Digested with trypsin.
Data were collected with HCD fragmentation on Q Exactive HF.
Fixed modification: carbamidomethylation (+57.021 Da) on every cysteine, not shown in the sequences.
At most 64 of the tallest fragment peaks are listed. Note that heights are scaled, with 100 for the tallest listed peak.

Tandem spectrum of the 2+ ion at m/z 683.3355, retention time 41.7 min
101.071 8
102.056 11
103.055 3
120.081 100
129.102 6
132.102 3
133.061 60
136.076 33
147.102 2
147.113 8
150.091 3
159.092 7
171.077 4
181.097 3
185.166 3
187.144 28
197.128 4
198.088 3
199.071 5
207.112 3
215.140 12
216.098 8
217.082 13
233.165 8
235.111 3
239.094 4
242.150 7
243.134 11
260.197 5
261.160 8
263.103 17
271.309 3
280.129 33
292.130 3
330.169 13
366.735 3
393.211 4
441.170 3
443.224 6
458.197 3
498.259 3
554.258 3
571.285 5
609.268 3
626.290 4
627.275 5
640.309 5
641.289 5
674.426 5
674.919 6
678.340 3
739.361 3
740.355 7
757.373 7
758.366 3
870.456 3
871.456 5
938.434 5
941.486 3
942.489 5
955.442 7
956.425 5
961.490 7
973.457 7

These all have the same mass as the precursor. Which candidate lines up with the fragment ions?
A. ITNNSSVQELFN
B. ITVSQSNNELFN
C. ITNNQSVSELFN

Choice C (ITNNQSVSELFN). b and y ions matched in the spectrum: 6 for A, 5 for B and 8 for C.

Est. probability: 0.99
Assignments: 133.06 [y1], 280.13 [y2], 393.21 [y3], 215.14 [b2], 443.22 [b4], 571.29 [b5], 757.37 [b7], 973.46 [b9], 263.10 [y2-17], 197.13 [b2-18], 554.26 [b5-17], 640.31 [b6-18], 641.29 [b6-17], 740.36 [b7-17], 955.44 [b9-18], 956.43 [b9-17], 187.14 [a2], 198.09 [internal-TN-18], 199.07 [internal-SE-18], 216.10 [internal-TN], 217.08 [internal-SE], 233.17 [internal-LF-28], 243.13 [internal-EL], 261.16 [internal-LF], 458.20 [internal-TNNQ], 101.07 [immonium Q], 102.06 [immonium E], 120.08 [immonium F]